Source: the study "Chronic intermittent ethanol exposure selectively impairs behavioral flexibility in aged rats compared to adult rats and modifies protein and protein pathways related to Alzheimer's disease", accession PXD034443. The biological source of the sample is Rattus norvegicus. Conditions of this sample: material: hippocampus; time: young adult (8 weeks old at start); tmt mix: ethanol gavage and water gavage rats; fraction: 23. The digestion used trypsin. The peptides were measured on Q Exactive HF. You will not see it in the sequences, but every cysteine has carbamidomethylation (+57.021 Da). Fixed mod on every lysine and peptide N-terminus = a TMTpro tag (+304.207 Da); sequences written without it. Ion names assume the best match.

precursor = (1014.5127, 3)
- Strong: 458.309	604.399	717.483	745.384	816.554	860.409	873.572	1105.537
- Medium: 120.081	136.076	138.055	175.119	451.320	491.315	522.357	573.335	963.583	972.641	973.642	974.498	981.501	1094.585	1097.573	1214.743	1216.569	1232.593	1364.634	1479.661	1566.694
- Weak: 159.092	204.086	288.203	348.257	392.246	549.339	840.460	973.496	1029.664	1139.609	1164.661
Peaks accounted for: y1 175.119, y2 288.203, y4 458.309, y5 573.335, y7 745.384, y8 860.409, y9 973.496, y11 1232.593, b1 392.246, b2 491.315, b3 604.399, b4 717.483, b5 816.554, b6 873.572, b7 972.641, b8 1029.664, b10 1214.743, Imm-F 120.081, b7 iso1 973.642
Candidate: SVIIVGVGNADFSDMQMLDGDDGILR [99%]
Formula: C124[13C]7H214N32[15N]2O44S2; Backbone bonds with an ion: 17 of 25; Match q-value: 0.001; Protein match: Copine 4 (Cpne4, A0ABK0LVU1); Residues: 484-509